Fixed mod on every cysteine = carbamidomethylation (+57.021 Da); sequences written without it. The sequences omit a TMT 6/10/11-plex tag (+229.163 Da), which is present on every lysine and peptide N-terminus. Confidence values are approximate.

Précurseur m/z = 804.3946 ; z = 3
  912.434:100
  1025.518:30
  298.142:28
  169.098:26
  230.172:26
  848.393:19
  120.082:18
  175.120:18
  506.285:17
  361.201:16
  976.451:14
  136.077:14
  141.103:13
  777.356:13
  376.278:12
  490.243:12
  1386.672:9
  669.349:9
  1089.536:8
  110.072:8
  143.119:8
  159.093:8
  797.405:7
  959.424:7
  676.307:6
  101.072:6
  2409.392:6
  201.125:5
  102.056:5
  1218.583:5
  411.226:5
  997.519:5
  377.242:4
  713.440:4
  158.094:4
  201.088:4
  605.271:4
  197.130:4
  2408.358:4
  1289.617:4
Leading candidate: FEYQDIPAELQATADEWR [0.99]
PTMs: only the fixed ones
Mass error: -1.0 ppm
Bonds covered: 17 of 17
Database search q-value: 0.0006
Protein: Elongation factor G (fusA, Q0K611)
Location: 202-219
Species: Cupriavidus necator
Observed mass: 2410.162 Da
Order not shown by the fragments: none
Assignments:
immonium Q 101.072
immonium E 102.056
immonium F 120.082
immonium Y 136.077
int(PA-CO) 141.103
y1-NH3 158.094
immonium W 159.093
int(PA) 169.098
y1 175.120
int(AE) 201.088
cleaved tag 230.172
int(PAE) 298.142
y2 361.201
b1 377.242
int(IPAE) 411.226
y3 490.243
b2 506.285
y4 605.271
b3 669.349
y5 676.307
y6 777.356
b4 797.405
y7 848.393
b5 912.434
y8-NH3 959.424
y8 976.451
a6 997.519
b6 1025.518
y9 1089.536
y10 1218.583
y11 1289.617
y12 1386.672

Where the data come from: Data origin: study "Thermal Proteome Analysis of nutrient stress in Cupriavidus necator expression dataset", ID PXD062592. The origin of the sample is Cupriavidus necator H16. Conditions of this sample: strain: H16; material: cells. Proteins were digested with trypsin. For these measurements the instrument was Q Exactive. The peak lists were processed by MaxQuant, which moves fragments of known charge to their 1+ m/z.